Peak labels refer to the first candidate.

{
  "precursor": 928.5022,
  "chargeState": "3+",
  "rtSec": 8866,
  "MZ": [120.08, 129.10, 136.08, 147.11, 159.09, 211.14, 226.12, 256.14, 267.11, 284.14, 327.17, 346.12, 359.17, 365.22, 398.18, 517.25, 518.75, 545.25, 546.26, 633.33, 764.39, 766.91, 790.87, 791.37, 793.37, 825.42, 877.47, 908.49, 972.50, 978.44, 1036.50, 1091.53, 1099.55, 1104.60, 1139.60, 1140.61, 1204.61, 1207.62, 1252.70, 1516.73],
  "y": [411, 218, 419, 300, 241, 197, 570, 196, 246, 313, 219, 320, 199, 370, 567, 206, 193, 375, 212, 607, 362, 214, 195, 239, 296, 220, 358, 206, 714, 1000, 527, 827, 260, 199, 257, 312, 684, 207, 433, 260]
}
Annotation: 147.11 y(1) +K | 365.22 y(3) +FA | 764.39 y(7) | 877.47 y(8) +I | 1104.60 y(10) +NL | 1139.60 b(10) | 1252.70 b(11) +I | 129.10 y(1)-H2O | 633.33 y(6)-NH3 | 327.17 internal PQT | 120.08 imm. F | 136.08 imm. Y | 1140.61 b(10)+i
Proposed peptide: VDYITVHTPLIPQTTNLINDAVFAK
Reliability: 90%
Modified residues: none | Chemical formula: C128H203N31O38 | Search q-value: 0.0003

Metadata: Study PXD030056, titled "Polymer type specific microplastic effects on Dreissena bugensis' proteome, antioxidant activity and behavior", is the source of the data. Derived from Dreissena rostriformis bugensis. The sample: material: digestive gland. The sample was digested using trypsin. Mass spectrometer: Q Exactive HF-X.